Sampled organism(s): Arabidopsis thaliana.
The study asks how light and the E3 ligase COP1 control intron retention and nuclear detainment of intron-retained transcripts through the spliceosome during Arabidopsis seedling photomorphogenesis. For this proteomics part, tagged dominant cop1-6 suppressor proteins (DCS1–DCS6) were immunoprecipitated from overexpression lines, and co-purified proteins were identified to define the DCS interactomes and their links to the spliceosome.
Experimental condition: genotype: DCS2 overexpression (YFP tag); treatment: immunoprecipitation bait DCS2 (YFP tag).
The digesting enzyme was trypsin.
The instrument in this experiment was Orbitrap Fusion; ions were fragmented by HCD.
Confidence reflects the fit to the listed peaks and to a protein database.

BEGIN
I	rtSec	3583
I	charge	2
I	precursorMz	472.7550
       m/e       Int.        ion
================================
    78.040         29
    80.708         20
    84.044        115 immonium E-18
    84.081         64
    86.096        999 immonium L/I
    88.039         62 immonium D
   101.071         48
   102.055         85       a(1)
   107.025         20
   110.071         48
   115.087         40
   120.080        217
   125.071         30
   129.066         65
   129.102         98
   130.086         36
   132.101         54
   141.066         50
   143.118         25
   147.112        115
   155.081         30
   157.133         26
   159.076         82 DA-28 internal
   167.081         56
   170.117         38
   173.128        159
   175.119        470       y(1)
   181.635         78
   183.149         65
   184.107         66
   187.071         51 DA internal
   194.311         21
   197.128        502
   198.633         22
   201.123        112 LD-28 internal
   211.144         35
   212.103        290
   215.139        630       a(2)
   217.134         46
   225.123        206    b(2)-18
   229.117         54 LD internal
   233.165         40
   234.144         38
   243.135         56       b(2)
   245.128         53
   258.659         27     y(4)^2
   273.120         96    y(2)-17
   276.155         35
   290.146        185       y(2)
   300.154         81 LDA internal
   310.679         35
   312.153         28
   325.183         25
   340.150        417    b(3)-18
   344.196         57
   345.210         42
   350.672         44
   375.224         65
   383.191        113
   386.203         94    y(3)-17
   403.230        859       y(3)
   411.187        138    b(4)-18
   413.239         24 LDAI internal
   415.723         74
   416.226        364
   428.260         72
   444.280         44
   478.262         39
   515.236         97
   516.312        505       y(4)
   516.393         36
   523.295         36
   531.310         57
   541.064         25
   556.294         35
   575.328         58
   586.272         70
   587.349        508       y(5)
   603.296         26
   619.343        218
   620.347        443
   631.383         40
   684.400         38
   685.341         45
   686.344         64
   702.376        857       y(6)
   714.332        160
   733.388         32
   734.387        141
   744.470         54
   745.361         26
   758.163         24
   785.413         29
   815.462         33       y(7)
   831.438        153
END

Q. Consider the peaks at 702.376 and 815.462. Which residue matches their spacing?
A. The two peaks differ by 113.086; this matches leucine or isoleucine (L/I), residue mass 113.084.

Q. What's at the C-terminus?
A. The residue is arginine (R).

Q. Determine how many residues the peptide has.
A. The peptide is 8 residues long.

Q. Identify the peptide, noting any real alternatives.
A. ELDAILDR
Match confidence: 99%

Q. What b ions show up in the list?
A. b2.